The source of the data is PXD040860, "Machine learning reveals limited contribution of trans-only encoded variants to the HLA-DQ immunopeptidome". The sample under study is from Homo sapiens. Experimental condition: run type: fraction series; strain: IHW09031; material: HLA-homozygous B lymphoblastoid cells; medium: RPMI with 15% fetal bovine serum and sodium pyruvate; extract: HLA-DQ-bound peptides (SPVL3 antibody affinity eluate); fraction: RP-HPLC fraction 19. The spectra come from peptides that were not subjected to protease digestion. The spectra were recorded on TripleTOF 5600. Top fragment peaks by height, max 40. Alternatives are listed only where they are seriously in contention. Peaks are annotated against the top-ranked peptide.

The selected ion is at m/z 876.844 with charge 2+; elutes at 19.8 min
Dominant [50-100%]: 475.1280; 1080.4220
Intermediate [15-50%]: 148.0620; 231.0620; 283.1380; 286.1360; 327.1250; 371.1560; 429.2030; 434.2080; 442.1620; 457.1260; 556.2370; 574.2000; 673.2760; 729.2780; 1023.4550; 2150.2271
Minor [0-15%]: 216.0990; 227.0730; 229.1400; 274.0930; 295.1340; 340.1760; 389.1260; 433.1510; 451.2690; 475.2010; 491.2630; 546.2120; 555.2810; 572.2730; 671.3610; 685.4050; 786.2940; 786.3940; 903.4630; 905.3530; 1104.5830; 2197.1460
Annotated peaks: y10 = 1080.4220; b4 = 475.1280; b5 = 574.2000; b4-H2O = 457.1260; y1 = 148.0620; int(PGQ) = 283.1380; b2 = 231.0620; b6 = 673.2760; a5 = 546.2120; y2 = 295.1340
Suggested sequence: DDEDVVGPGQESDDFE [0.90]
Mods: none; Elemental formula: C71H101N17O35; Calculated mass: 1751.6646 Da; Explained intensity: 41%; Bond coverage: 6 of 15; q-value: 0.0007; From protein: Syndecan-4 (SDC4, P31431); Protein's organism: Homo sapiens; Precursor neutral mass: 1751.673 Da